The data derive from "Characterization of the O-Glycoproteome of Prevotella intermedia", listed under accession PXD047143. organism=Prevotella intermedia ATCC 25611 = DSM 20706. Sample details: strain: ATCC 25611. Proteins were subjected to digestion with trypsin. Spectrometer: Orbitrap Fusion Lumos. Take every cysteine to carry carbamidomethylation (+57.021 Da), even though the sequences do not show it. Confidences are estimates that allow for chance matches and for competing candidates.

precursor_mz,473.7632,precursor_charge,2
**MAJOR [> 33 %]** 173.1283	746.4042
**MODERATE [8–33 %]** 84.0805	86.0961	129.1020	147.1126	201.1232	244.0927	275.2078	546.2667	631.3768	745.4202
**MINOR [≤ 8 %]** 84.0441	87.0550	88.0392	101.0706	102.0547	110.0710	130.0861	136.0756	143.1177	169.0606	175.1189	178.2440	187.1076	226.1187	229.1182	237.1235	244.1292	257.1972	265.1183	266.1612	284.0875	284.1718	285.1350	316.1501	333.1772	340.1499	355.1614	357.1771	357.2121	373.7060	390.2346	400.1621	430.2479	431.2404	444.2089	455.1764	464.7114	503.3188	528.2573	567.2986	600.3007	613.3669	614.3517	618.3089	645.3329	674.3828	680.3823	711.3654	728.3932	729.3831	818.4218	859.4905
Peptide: SLDQLDKK (0.99)
Modified residues: none | Formula: C40H71N11O15 | Theoretical neutral mass: 945.5131 Da | Precursor error: -1.3 ppm | Explained intensity: 79% | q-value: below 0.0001 | Neutral mass: 945.512 Da | Residues the ladder does not order: none
Labelled peaks: 147.1126 is y1 +K | 275.2078 is y2 +K | 390.2346 is y3 +D | 503.3188 is y4 +L | 631.3768 is y5 +Q | 746.4042 is y6 +D | 373.7060 is y6++ | 859.4905 is y7 +L | 430.2479 is y7++ | 201.1232 is b2 +SL | 316.1501 is b3 +D | 444.2089 is b4 +Q | 129.1020 is y1-H2O | 130.0861 is y1-NH3 | 257.1972 is y2-H2O | 613.3669 is y5-H2O | 614.3517 is y5-NH3 | 728.3932 is y6-H2O | 729.3831 is y6-NH3 | 173.1283 is a2 | 229.1182 is int LD | 244.0927 is int DQ | 244.1292 is int DK | 357.1771 is int LDQ | 357.2121 is int LDK | 84.0441 is immonium Q-NH3 | 84.0805 is immonium K-NH3 | 86.0961 is immonium L/I | 88.0392 is immonium D | 101.0706 is immonium Q